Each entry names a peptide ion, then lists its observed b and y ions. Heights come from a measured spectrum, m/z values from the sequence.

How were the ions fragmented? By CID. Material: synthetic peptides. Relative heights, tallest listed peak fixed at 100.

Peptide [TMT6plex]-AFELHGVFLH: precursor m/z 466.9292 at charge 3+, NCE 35
[156.08, 27] (y_1)
[269.16, 3] (y_2)
[301.21, 1] (b_1)
[355.19, 19] (y_6^2)
[411.73, 19] (y_7^2)
[414.23, 19] (b_5^2)
[416.23, 5] (y_3)
[442.75, 12] (b_6^2)
[448.28, 3] (b_2)
[492.28, 15] (b_7^2)
[515.30, 3] (y_4)
[549.79, 2] (y_9^2)
[565.81, 100] (b_8^2)
[572.32, 38] (y_5)
[577.32, 49] (b_3)
[622.36, 48] (b_9^2)
[690.40, 37] (b_4)
[709.38, 4] (y_6)
[827.46, 1] (b_5)

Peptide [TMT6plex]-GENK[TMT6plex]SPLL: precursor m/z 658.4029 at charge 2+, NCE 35
[287.19, 3] (b_1)
[342.24, 4] (y_3)
[416.23, 15] (b_2)
[429.27, 3] (y_4)
[444.27, 21] (b_4^2)
[487.79, 59] (b_5^2)
[515.31, 2] (y_7^2)
[530.28, 7] (b_3)
[536.31, 10] (b_6^2)
[592.86, 100] (b_7^2)
[786.53, 5] (y_5)
[887.54, 5] (b_4)
[900.57, 16] (y_6)
[974.57, 15] (b_5)
[1029.61, 5] (y_7)

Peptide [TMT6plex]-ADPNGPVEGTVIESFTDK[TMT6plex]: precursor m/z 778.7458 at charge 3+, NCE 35
[376.28, 57] (y_1)
[416.23, 10] (b_2)
[491.30, 67] (y_2)
[534.79, 13] (y_7^2)
[592.35, 100] (y_3)
[627.33, 7] (b_4)
[634.85, 23] (y_9^2)
[663.36, 40] (y_10^2)
[684.35, 10] (b_5)
[727.88, 17] (y_11^2)
[739.42, 53] (y_4)
[825.94, 7] (y_13^2)
[826.45, 60] (y_5)
[854.45, 7] (y_14^2)
[880.47, 30] (b_7)
[911.48, 3] (y_15^2)
[955.49, 33] (y_6)
[1009.52, 20] (b_8)
[1066.54, 7] (b_9)
[1068.58, 30] (y_7)
[1167.65, 13] (y_8)
[1266.65, 30] (b_11)
[1268.69, 3] (y_9)
[1379.74, 10] (b_12)

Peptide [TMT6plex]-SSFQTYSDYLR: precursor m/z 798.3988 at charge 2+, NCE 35
[288.20, 1] (y_2)
[317.20, 6] (b_1)
[404.23, 8] (b_2)
[451.27, 76] (y_3)
[523.25, 6] (y_8^2)
[551.30, 11] (b_3)
[566.29, 3] (y_4)
[653.33, 7] (y_5)
[679.36, 25] (b_4)
[780.41, 23] (b_5)
[816.39, 8] (y_6)
[917.44, 16] (y_7)
[943.47, 12] (b_6)
[1030.50, 9] (b_7)
[1045.49, 8] (y_8)
[1145.53, 100] (b_8)
[1192.56, 8] (y_9)
[1279.60, 11] (y_10)
[1308.59, 14] (b_9)
[1421.68, 12] (b_10)

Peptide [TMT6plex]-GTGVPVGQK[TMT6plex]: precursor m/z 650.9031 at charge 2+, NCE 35
[287.19, 3] (b_1)
[376.28, 17] (y_1)
[388.24, 4] (b_2)
[428.78, 2] (y_6^2)
[445.26, 23] (b_3)
[504.33, 7] (y_2)
[544.33, 76] (b_4)
[561.36, 19] (y_3)
[641.38, 51] (b_5)
[660.42, 3] (y_4)
[740.45, 16] (b_6)
[757.48, 100] (y_5)
[797.47, 3] (b_7)
[856.55, 4] (y_6)
[913.57, 6] (y_7)
[925.53, 6] (b_8)
[1014.61, 3] (y_8)

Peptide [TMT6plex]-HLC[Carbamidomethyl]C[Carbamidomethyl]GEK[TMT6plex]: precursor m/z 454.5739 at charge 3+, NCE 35
[240.66, 5] (b_2^2)
[281.67, 1] (y_3^2)
[320.68, 57] (b_3^2)
[361.69, 34] (y_4^2)
[367.23, 47] (b_1)
[376.28, 100] (y_1)
[400.69, 46] (b_4^2)
[429.20, 30] (b_5^2)
[441.70, 51] (y_5^2)
[480.31, 65] (b_2)
[493.72, 67] (b_6^2)
[498.25, 12] (y_6^2)
[505.32, 37] (y_2)
[562.34, 98] (y_3)
[640.34, 40] (b_3)
[722.37, 52] (y_4)
[800.37, 2] (b_4)
[857.40, 2] (b_5)
[882.40, 1] (y_5)

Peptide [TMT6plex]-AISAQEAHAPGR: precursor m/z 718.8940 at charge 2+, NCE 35
[301.21, 37] (b_1)
[329.19, 33] (y_3)
[400.23, 23] (y_4)
[414.29, 28] (b_2)
[433.22, 3] (y_8^2)
[501.32, 17] (b_3)
[512.25, 4] (y_10^2)
[519.28, 21] (b_8^2)
[537.29, 21] (y_5)
[554.80, 24] (b_9^2)
[568.79, 1] (y_11^2)
[572.36, 18] (b_4)
[603.33, 5] (b_10^2)
[608.33, 63] (y_6)
[631.84, 3] (b_11^2)
[700.42, 100] (b_5)
[737.37, 10] (y_7)
[829.46, 51] (b_6)
[865.43, 14] (y_8)
[900.50, 38] (b_7)
[936.46, 19] (y_9)
[1023.50, 65] (y_10)
[1037.56, 42] (b_8)
[1108.59, 50] (b_9)
[1136.58, 29] (y_11)
[1262.67, 15] (b_11)

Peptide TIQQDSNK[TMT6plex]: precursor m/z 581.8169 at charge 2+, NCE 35
[215.14, 5] (b_2)
[343.20, 11] (b_3)
[376.28, 22] (y_1)
[410.72, 1] (y_5^2)
[471.26, 7] (b_4)
[474.75, 100] (y_6^2)
[490.32, 16] (y_2)
[531.29, 3] (y_7^2)
[577.35, 13] (y_3)
[673.32, 5] (b_6)
[692.38, 23] (y_4)
[787.36, 5] (b_7)
[820.44, 30] (y_5)
[948.49, 10] (y_6)

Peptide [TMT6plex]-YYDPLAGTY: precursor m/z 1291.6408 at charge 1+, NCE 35
[393.23, 4] (b_1)
[556.30, 8] (b_2)
[621.32, 4] (y_6)
[671.32, 100] (b_3)
[768.38, 2] (b_4)
[881.46, 11] (b_5)
[952.50, 14] (b_6)
[1009.52, 5] (b_7)
[1110.57, 5] (b_8)

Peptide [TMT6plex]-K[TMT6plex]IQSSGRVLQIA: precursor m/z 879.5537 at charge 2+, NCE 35
[543.35, 2] (y_5)
[586.34, 5] (y_11^2)
[587.43, 30] (b_1)
[608.38, 18] (b_7^2)
[657.92, 7] (b_8^2)
[699.45, 4] (y_6)
[700.51, 15] (b_2)
[714.46, 28] (b_9^2)
[756.47, 10] (y_7)
[778.49, 100] (b_10^2)
[828.57, 12] (b_3)
[835.03, 43] (b_11^2)
[843.50, 32] (y_8)
[915.60, 4] (b_4)
[930.54, 10] (y_9)
[1002.63, 3] (b_5)
[1058.60, 13] (y_10)
[1059.66, 6] (b_6)
[1171.68, 23] (y_11)
[1314.83, 1] (b_8)
[1427.91, 2] (b_9)

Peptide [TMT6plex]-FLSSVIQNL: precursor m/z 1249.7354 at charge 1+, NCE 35
[377.24, 7] (b_1)
[490.32, 16] (b_2)
[577.35, 20] (b_3)
[664.39, 43] (b_4)
[760.42, 1] (y_7)
[763.46, 91] (b_5)
[873.50, 12] (y_8)
[876.54, 100] (b_6)
[1004.60, 82] (b_7)
[1118.64, 75] (b_8)

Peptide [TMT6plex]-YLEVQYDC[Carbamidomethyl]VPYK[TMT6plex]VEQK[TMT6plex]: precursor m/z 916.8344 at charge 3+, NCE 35
[376.28, 17] (y_1)
[393.23, 17] (b_1)
[504.33, 19] (y_2)
[506.32, 14] (b_2)
[545.36, 6] (y_5^2)
[626.89, 1] (y_6^2)
[633.38, 17] (y_3)
[635.36, 40] (b_3)
[675.41, 91] (y_7^2)
[724.95, 11] (y_8^2)
[732.45, 19] (y_4)
[734.43, 30] (b_4)
[804.96, 100] (y_9^2)
[862.49, 53] (b_5)
[944.01, 23] (y_11^2)
[1008.04, 21] (y_12^2)
[1009.03, 27] (b_12^2)
[1025.55, 14] (b_6)
[1057.57, 26] (y_13^2)
[1058.56, 20] (b_13^2)
[1089.70, 9] (y_5)
[1122.09, 9] (y_14^2)
[1123.08, 29] (b_14^2)
[1140.58, 54] (b_7)
[1178.63, 27] (y_15^2)
[1187.11, 10] (b_15^2)
[1252.77, 4] (y_6)
[1300.61, 16] (b_8)
[1349.82, 47] (y_7)
[1399.68, 17] (b_9)
[1448.89, 3] (y_8)
[1608.92, 1] (y_9)
[1659.79, 6] (b_11)
[1723.95, 1] (y_10)